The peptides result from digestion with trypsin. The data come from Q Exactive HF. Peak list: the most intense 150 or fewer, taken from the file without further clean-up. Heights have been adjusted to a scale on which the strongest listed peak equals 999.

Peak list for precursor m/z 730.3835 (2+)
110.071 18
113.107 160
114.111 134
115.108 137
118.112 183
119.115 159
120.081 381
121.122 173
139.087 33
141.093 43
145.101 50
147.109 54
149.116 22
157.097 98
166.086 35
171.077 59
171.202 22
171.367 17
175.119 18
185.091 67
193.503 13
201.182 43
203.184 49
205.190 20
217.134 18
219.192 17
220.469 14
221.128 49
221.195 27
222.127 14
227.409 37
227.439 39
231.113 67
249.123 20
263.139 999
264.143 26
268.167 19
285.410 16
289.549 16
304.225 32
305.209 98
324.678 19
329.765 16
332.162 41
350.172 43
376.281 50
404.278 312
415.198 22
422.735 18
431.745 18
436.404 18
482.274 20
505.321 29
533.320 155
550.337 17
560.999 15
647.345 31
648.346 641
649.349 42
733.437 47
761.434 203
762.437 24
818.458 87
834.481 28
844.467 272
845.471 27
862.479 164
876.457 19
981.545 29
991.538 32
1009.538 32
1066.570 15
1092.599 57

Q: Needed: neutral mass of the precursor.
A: It is 1458.752 Da, since (m/z − 1.00728) × 2 gives that value.

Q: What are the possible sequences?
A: [iTRAQ8plex]-VEDLTFTSPF
Estimated probability: 99%

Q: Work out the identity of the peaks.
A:
263.139  y2
648.346  b3
404.278  b1
844.467  b5-H2O
761.434  b4
118.112  reporter ion
121.122  reporter ion
862.479  b5
113.107  reporter ion
119.115  reporter ion
533.320  b2
115.108  reporter ion
114.111  reporter ion
305.209  tag ion
157.097  int(SP-CO)
231.113  int(TF-H2O)
185.091  int(SP)
1092.599  b7-H2O
376.281  a1
221.128  int(TF-CO)
733.437  a4
350.172  y3
649.349  b3 M+1
332.162  y3-H2O
166.086  y1
991.538  b6-H2O
1009.538  b6
505.321  a2
834.481  a5
845.471  b5-H2O M+1
264.143  y2 M+1
762.437  b4 M+1
249.123  int(TF)